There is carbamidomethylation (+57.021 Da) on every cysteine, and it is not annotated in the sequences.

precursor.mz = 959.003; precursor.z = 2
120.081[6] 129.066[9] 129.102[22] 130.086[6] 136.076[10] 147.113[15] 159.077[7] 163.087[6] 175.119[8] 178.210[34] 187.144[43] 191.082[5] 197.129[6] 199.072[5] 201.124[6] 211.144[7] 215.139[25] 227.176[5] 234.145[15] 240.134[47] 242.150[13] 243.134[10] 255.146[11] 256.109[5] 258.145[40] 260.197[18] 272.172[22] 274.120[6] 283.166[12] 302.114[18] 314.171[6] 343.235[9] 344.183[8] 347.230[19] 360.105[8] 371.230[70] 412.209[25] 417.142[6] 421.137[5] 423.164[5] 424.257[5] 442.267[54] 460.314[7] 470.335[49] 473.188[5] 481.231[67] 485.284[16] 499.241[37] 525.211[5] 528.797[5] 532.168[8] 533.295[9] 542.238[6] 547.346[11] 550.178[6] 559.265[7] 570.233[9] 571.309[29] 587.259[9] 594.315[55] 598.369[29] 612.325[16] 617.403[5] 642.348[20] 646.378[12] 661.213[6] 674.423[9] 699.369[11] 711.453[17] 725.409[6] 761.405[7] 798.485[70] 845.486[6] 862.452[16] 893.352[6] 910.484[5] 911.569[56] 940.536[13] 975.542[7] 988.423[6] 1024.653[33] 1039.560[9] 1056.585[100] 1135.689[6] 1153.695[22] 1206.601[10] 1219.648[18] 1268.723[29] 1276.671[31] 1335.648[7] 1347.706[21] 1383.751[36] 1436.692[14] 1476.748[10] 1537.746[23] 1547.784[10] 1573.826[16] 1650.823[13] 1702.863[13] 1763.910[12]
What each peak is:
| m/z | ion |
|---|---|
| 147.113 | y_1 |
| 260.197 | y_2 |
| 470.335 | y_4 |
| 617.403 | y_5 |
| 674.423 | y_6 |
| 845.486 | y_8 |
| 1056.585 | y_10 |
| 528.797 | y_10^2+ |
| 1219.648 | y_11 |
| 1276.671 | y_12 |
| 1347.706 | y_13 |
| 1476.748 | y_14 |
| 1547.784 | y_15 |
| 129.102 | y_1-H2O |
| 130.086 | y_1-NH3 |
| 1039.560 | y_10-NH3 |
| 120.081 | imm(F) |
| 136.076 | imm(Y) |
Proposed peptide: [Acetyl]-TLLAEAGYPNGNGFPILK
ID confidence: 90%
Alternative assignments: nothing close
Modified residues: acetylation on the N-terminus
Cleavages seen: 12 of 17
Precursor neutral mass: 1915.991 Da
Order taken from the database: T1-L3, P9-N10, G11-N12, P15-I16

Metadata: The sample was taken from Borreliella burgdorferi. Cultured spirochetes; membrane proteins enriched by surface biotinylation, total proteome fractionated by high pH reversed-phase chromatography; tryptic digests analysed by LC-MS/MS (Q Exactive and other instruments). Sample conditions: run type: fraction series; strain: B31-5A4; extract: total proteome, high pH reversed-phase fractionation; fraction: fraction 8.